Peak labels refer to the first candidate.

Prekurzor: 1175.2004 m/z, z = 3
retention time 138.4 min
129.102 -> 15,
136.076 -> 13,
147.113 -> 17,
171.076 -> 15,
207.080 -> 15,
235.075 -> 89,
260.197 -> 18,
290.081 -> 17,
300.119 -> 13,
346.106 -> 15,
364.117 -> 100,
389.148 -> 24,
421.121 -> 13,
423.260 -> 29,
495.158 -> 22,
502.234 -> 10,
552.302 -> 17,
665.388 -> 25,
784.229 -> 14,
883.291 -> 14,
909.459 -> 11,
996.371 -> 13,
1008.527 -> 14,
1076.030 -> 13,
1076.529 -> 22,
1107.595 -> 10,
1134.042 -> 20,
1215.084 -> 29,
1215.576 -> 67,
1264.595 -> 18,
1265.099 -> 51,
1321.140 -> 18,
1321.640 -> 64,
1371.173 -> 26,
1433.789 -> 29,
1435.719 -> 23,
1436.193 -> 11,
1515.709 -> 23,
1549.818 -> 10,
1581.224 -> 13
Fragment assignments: 147.113 (y1 +K), 260.197 (y2 +L), 423.260 (y3 +Y), 552.302 (y4 +E), 665.388 (y5 +I), 909.459 (y7 +ED), 1008.527 (y8 +V), 1107.595 (y9 +V), 1433.789 (y12 +PTK), 1076.030 (y18++), 1215.084 (y20++ +YD), 1264.595 (y21++ +V), 1321.140 (y22++ +L), 235.075 (b2 +M[Oxidation]S), 364.117 (b3 +E), 495.158 (b4 +M), 784.229 (b6 +C[Carbamidomethyl]E), 883.291 (b7 +V), 996.371 (b8 +L), 129.102 (y1-H2O), 171.076 (b2-CH4SO), 300.119 (b3-CH4SO), 346.106 (b3-H2O), 207.080 (a2), 290.081 (int(C[Carbamidomethyl]E)), 389.148 (int(C[Carbamidomethyl]EV)), 421.121 (int(EMC[Carbamidomethyl])), 502.234 (int(C[Carbamidomethyl]EVL)), 136.076 (Imm-Y), 1076.529 (y18++ isotope), 1215.576 (y20++ isotope), 1265.099 (y21++ isotope)
What it could be: {"M[Oxidation]SEMC[Carbamidomethyl]EVLVYDSWEAEDPTKVVEDIEYLK": "near certain, 99%"}
PTMs: oxidation on M1 and carbamidomethylation on C5 | Formula: C154H235N33O55S3 | Calculated mass: 3522.5768 Da | Mass error: +0.7 ppm | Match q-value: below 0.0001 | From protein: NADH dehydrogenase [ubiquinone] 1 alpha subcomplex subunit 10, mitochondrial (Ndufa10, Q99LC3) | Position in protein: 249-277 | Measured neutral mass: 3522.579 Da | Order not shown by the fragments: M1-S2, C5-E6, Y10-D11, S12-D17, P18-K20, E23-D24

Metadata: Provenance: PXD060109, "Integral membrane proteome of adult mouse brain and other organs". The sample was obtained from Mus musculus. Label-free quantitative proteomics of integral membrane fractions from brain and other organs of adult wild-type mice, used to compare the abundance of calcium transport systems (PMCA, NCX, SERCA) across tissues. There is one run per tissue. enzyme=trypsin.